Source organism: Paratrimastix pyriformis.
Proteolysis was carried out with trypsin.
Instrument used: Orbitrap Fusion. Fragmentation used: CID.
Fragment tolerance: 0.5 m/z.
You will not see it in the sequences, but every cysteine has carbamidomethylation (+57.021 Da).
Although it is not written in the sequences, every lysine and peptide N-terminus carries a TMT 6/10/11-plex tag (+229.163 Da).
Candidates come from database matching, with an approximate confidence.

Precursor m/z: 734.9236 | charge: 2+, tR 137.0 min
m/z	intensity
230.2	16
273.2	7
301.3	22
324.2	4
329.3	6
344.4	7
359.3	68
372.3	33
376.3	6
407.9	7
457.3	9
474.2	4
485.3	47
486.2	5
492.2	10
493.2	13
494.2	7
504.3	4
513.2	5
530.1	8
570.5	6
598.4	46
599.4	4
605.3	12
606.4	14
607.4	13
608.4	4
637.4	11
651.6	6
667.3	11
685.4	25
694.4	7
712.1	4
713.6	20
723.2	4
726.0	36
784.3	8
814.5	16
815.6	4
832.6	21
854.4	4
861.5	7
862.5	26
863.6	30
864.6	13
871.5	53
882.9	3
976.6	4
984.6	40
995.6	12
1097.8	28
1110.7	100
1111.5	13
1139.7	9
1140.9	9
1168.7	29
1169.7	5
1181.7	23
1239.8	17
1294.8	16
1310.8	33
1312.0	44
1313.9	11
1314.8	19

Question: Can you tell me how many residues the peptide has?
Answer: It has 11 residues.

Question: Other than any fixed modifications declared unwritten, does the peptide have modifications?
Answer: Nope.

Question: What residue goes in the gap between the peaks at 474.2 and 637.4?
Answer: The gap amounts to 163.2; the matching residue is tyrosine (Y) at residue mass 163.1.

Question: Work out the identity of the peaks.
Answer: [(273.2, "a1"), (301.3, "b1"), (344.4, "a2"), (359.3, "y3"), (372.3, "b2"), (457.3, "y4-NH3 or a3"), (474.2, "y4"), (485.3, "b3"), (486.2, "b3+i"), (570.5, "a4"), (598.4, "b4"), (599.4, "b4+i"), (637.4, "y5"), (685.4, "b5"), (726.0, "p-H2O^2"), (784.3, "y6"), (814.5, "b6-H2O"), (815.6, "b6-H2O+i"), (832.6, "b6"), (854.4, "y7-NH3"), (871.5, "y7"), (984.6, "y8"), (995.6, "b7"), (1097.8, "y9"), (1110.7, "b8"), (1111.5, "b8+i"), (1168.7, "y10"), (1169.7, "y10+i"), (1181.7, "b9"), (1294.8, "b10")]

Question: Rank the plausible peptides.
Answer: AALISFYDALR, confident

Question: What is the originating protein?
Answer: Short chain dehydrogenase (PAPYR_5046, A0ABQ8UIF2), residues 191 to 201.

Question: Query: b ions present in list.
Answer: b1, b2, b3, b4, b5, b6, b7, b8, b9 and b10.

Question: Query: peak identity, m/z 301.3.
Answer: The signal at m/z 301.3 corresponds to b1, namely the first residue (A), charge 1+.

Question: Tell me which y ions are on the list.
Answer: y3, y4, y5, y6, y7, y8, y9 and y10.